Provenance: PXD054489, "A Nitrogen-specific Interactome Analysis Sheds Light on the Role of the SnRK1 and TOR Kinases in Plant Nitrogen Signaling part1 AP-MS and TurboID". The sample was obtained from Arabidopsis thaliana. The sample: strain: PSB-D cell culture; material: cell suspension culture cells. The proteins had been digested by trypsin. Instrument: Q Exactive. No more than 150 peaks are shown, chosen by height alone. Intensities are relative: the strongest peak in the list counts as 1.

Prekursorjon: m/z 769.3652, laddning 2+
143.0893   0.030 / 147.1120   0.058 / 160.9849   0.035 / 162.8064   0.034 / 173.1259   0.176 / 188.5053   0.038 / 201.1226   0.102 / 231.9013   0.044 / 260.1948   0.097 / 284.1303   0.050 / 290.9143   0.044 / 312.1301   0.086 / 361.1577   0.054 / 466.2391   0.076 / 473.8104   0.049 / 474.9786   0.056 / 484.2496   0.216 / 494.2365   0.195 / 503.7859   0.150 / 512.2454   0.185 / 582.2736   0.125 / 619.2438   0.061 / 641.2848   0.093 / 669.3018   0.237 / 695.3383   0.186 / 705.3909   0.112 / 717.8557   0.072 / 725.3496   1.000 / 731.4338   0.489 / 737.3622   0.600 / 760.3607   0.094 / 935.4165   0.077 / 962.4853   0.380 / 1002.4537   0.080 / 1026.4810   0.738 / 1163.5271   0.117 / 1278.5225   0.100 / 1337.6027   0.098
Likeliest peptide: TVSSHPTYEEM[Oxidation]IK
Posterior probability: 99%
PTMs: oxidation on M11; Monoisotopic mass: 1536.7130 Da; Precursor mass error: +1.8 ppm; Bonds covered: 6 of 12; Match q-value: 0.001; Precursor neutral mass: 1536.716 Da
Matched peaks:
ion	m/z
y1	147.1120
a2	173.1259
b2	201.1226
y2	260.1948
int. SSH	312.1301
a5	484.2496
b5-H2O	494.2365
b5	512.2454
y9++	582.2736
y11++	669.3018
precursor-CH4SO++	737.3622
precursor-H2O++	760.3607
y8-CH4SO	962.4853
b9	1002.4537
y8	1026.4810
y9	1163.5271
b11	1278.5225
y11	1337.6027